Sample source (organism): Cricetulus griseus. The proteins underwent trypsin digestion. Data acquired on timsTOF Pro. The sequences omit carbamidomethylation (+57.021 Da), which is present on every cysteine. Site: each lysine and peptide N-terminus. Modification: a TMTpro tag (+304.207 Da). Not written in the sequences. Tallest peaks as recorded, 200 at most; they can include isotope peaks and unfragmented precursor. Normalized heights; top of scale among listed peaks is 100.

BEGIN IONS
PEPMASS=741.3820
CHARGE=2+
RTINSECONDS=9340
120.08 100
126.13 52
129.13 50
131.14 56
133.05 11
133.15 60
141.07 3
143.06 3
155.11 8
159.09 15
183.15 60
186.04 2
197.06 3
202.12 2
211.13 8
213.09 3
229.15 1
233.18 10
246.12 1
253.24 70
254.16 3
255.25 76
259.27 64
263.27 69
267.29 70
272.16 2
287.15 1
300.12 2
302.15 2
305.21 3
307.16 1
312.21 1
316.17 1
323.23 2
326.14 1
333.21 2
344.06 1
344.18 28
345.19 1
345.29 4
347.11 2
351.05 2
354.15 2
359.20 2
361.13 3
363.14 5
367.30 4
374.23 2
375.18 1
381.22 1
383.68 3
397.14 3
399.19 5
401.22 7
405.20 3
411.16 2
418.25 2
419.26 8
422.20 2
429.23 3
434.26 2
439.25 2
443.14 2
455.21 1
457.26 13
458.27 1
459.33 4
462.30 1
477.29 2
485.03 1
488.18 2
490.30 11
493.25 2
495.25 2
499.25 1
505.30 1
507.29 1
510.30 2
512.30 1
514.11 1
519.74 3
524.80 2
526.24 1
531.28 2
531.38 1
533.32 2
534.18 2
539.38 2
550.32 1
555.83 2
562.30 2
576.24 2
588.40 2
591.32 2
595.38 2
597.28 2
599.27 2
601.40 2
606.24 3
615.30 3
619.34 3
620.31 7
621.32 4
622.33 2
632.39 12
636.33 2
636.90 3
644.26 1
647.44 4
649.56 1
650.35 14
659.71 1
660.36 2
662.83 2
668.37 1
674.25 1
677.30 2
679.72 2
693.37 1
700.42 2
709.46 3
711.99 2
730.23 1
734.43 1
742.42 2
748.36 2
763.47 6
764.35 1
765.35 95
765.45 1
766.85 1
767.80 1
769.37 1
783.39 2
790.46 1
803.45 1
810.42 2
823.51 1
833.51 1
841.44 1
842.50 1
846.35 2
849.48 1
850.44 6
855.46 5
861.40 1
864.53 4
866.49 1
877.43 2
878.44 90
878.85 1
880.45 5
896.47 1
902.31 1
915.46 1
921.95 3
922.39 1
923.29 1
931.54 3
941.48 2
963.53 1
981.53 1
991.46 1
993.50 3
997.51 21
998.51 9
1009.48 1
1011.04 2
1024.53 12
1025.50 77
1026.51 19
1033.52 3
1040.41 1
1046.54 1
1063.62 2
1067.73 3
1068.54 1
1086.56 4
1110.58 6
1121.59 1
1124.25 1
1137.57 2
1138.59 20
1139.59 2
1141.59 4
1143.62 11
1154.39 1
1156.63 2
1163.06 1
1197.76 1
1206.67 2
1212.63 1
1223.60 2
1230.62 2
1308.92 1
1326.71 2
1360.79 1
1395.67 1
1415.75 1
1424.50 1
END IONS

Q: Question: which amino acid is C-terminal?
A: Aspartate, symbol D.

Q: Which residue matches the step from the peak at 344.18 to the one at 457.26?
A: The spacing of 113.08 matches leucine or isoleucine (L/I), whose residue mass is 113.08.

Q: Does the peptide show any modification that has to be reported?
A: Modifications to report: none.

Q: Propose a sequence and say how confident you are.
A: NACDLFIPLD
Conf.: 0.98

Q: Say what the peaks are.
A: 120.08: Imm-F, 765.35: b4, 878.44: b5, 1025.50: b6, 133.15: reporter ion, 131.14: reporter ion, 126.13: reporter ion, 129.13: reporter ion, 344.18: y3, 997.51: a6, 1138.59: b7, 1026.51: b6 13C, 457.26: y4, 998.51: a6 13C, 419.26: b1, 850.44: a5, 305.21: tag ion, 1139.59: b7 13C, 622.33: a3, 439.25: y4-H2O, 861.40: b5-NH3, 458.27: y4 13C, 462.30: a2, 345.19: y3 13C